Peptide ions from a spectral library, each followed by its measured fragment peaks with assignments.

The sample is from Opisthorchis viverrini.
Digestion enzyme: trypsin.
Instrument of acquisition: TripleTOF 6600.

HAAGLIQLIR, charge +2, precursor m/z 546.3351
1374.737	3
1091.663	100 <precursor>
1073.649	5
1038.579	2
955.574	3
954.628	12 <y9>
954.585	9
917.557	1 <b9>
884.674	2
883.614	5
883.597	8
883.570	12 <y8>
883.545	13
812.540	10 <y7>
791.364	3
755.520	2 <y6>
753.393	2
708.461	2
666.309	2
648.345	1
642.435	3 <y5>
628.292	1
596.324	2
591.279	1
537.834	2 <precursor-NH3^2+>
526.352	2
520.031	3
450.246	1 <b5>
450.207	1
280.148	3
262.131	5 <b3-H2O>
209.109	6
209.099	9 <b2>
185.166	2
181.108	6 <a2>
175.117	2 <y1>
171.107	2
147.111	2
138.077	2
129.110	2
110.076	2
110.071	9 <imm. H>
Confidence: high, 99%

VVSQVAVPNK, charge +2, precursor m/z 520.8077
1040.599	19
1022.591	22
942.588	3
942.507	6
941.548	10 <y9>
913.370	3
848.380	4
843.527	4
842.551	7
842.507	20
842.481	100 <y8>
842.462	65
842.435	30
826.440	5
825.462	14 <y8-NH3>
780.379	6
771.380	9
755.435	15 <y7>
738.386	7
683.431	14
683.388	22
665.396	7 <b7-H2O>
627.407	13
627.381	30 <y6>
627.359	17
584.326	26
567.326	4
566.338	13 <b6-H2O>
528.327	37
528.303	24
513.294	19 <b5>
496.273	8 <b5-NH3>
485.920	6
485.303	9
485.263	13
471.270	7 <y9^2+>
468.265	6
457.283	23 <y4>
457.259	10
421.737	18 <y8^2+>
417.029	8
414.236	19 <b4>
396.212	7
386.228	6
369.241	5
358.210	74 <y3>
358.194	16
341.182	7 <y3-NH3>
315.166	16 <internal VSQ>
286.179	12 <b3>
283.048	13
282.052	11
281.052	17
270.176	11
261.163	6
216.097	21 <internal SQ>
212.104	6 <internal PN>
199.165	7
199.144	68 <b2>
172.156	6
171.150	78 <a2>
147.111	8 <y1>
Confidence: high, 99%

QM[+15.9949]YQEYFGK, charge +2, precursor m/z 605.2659
1209.577	5
1209.516	27
1191.506	100
1145.541	3
1128.477	6
1063.425	3 <b8>
989.382	3 <b7-NH3>
934.467	8
934.437	6
934.430	31 <y7>
934.407	6
934.399	5
899.375	2
859.340	3 <b6>
842.336	2
842.288	5 <b6-NH3>
841.354	2
841.309	6 <b6-H2O>
771.385	9
771.373	3 <y6>
771.354	8
754.355	6
754.339	2 <y6-NH3>
753.351	4 <y6-H2O>
696.274	3 <b5>
679.235	10 <b5-NH3>
679.218	2
678.259	5 <b5-H2O>
644.293	2
643.340	4
643.310	17 <y5>
625.292	5 <y5-H2O>
587.750	2
567.221	4 <b4>
564.776	3
564.260	12
550.203	4 <b4-NH3>
550.190	2
550.181	4
514.267	15 <y4>
459.211	2 <y7-NH3^2+>
439.159	5 <b3>
422.143	9 <b3-NH3>
421.184	4
421.168	4
421.153	2 <b3-H2O>
404.140	3
394.154	4
351.205	17 <y3>
330.150	3
292.134	6
276.103	7 <b2>
259.076	16 <b2-NH3>
258.102	3
204.134	21 <y2>
195.086	2
195.076	17
186.123	4 <y2-H2O>
181.096	3
167.079	9
147.113	5 <y1>
136.077	10 <imm. Y>
129.101	5 <y1-H2O>
120.083	4 <imm. F>
Confidence: high, 99%

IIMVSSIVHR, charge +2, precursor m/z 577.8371
1529.760	7
1154.684	100
1154.651	73
1041.572	12 <y9>
980.546	12 <b9>
945.484	6
941.520	16
929.622	6
928.534	30
928.512	89
928.501	53 <y8>
928.488	62
928.449	24
911.474	8 <y8-NH3>
890.501	6
870.441	9
867.434	6
797.476	42
797.451	53 <y7>
783.407	10
756.393	6
712.420	6
711.328	9
704.342	9
702.334	10
698.519	9
698.444	15
698.397	100 <y6>
698.353	21
631.337	10 <b6>
611.361	24 <y5>
602.283	8
569.326	16 <precursor-NH3^2+>
521.814	16
521.302	9 <y9^2+>
495.245	13
457.295	9
429.329	13
429.290	13
411.237	12
358.215	38 <b3>
318.154	7
312.182	16 <y2>
287.136	6
227.195	12
227.173	66 <b2>
203.128	9
199.181	47 <a2>
187.143	13
176.101	6
175.121	6 <y1>
155.138	6
143.123	6
120.082	9
104.052	9 <imm. M>
Confidence: high, 99%